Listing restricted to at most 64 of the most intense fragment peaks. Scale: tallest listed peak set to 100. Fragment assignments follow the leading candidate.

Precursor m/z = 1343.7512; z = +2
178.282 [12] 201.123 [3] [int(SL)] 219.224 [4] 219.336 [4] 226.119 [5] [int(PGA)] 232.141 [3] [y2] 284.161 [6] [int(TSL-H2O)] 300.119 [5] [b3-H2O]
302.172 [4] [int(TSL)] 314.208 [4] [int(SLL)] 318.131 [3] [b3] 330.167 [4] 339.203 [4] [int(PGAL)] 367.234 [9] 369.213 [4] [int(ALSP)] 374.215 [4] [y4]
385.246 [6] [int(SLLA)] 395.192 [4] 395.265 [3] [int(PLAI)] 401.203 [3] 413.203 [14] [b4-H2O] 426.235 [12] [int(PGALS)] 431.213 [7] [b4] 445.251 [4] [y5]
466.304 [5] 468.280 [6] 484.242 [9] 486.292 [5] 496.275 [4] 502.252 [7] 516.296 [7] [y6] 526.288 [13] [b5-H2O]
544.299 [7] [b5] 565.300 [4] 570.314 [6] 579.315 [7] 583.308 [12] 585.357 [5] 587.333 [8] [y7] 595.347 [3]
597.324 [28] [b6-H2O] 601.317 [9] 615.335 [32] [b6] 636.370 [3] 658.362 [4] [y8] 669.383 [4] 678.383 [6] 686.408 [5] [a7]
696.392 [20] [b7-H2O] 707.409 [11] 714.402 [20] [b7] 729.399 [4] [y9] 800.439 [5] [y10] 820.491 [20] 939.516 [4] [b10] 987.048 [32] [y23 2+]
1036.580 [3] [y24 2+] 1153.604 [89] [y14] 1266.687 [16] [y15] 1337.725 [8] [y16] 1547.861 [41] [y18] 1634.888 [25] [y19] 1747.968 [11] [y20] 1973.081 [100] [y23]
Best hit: ETSLLAVPGALSPLAIPNAAAAAAAAAAGR (confidence 0.99)
Mods: none
Calculated monoisotopic mass: 2685.4814 Da
Precursor mass error: +2.4 ppm
Intensity explained: 77%
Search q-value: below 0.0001
Order taken from the database: E1-S3, P8-A10, P13-L14, P17-A20, G29-R30

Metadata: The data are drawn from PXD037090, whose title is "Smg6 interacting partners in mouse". Sample from Mus musculus. Recorded for this sample: material: chromatoid body from testis; genotype: control (Smg6 floxed, Ngn3-Cre negative); extract: DDX4 immunoprecipitation (chromatoid body isolation). Peptides were generated by digestion with trypsin. MS instrument: LTQ Orbitrap Elite | fragmentation: HCD.